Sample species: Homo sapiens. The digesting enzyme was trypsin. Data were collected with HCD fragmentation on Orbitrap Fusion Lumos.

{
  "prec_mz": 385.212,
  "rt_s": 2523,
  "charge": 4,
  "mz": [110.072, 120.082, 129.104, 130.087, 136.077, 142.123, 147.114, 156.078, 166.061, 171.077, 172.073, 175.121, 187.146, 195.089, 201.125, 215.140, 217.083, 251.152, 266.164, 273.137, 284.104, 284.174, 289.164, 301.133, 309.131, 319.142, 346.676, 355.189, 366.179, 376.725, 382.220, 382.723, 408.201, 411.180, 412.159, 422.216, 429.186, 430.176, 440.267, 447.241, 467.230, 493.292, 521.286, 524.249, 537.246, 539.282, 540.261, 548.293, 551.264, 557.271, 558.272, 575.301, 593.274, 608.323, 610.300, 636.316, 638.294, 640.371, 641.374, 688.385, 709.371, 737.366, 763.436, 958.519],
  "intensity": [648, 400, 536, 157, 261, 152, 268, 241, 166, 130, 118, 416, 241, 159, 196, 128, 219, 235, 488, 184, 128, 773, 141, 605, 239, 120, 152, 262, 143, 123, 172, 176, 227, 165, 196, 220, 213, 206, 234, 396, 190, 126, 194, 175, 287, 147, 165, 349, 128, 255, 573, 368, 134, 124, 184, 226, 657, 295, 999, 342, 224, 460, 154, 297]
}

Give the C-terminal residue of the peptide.
Lysine, K.

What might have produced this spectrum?
LTDIHGNVLQYHK
Probability: 0.99
Runners-up: none found

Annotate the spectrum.
H immonium at 110.072; y1-18 at 129.104; y1-17 at 130.087; Y immonium at 136.077; y1 at 147.114; a2 at 187.146; b2 at 215.140; y2-18 at 266.164; y2 at 284.174; int. HGN at 309.131; int. DIH at 366.179; int. HGNV at 408.201; int. IHGN at 422.216; y3 at 447.241; int. TDIH at 467.230; y9(2+) at 548.293; y4-17 at 558.272; y4 at 575.301; y5 at 688.385; y8 at 958.519

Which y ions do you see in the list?
y1, y2, y3, y4, y5, y8 and y9.

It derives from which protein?
3'(2'),5'-bisphosphate nucleotidase 1 (BPNT1, O95861), residues 262 to 274.

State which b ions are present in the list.
b2.